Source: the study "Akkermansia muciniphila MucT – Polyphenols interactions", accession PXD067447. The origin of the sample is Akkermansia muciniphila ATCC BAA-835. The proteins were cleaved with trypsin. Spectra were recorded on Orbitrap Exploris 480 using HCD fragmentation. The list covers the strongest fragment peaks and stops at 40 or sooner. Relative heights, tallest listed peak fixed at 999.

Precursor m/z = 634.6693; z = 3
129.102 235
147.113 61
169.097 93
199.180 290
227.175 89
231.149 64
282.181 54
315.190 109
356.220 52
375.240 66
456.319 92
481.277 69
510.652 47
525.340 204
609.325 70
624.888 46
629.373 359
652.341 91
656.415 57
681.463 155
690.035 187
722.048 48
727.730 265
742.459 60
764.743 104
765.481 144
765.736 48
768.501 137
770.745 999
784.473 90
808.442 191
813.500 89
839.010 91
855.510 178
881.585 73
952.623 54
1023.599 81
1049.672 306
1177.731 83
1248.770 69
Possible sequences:
* TGTPMWSQTVAIPASAKR, probability 60%
Measured neutral mass: 1900.986 Da
Peak assignments: 231.149 [y4^2+], 315.190 [y6^2+], 629.373 [y6], 742.459 [y7], 813.500 [y8]
Another precursor seems to contribute: KVFPAIAGAPALSPKPLVK [z=3] - 147.113 [y1], 375.240 [b3], 456.319 [y4], 656.415 [b6], 681.463 [y6], 768.501 [y7], 784.473 [b8], 855.510 [b9], 881.585 [y8], 952.623 [y9], 1023.599 [b11], 1049.672 [y10], 1177.731 [y12], 1248.770 [y13]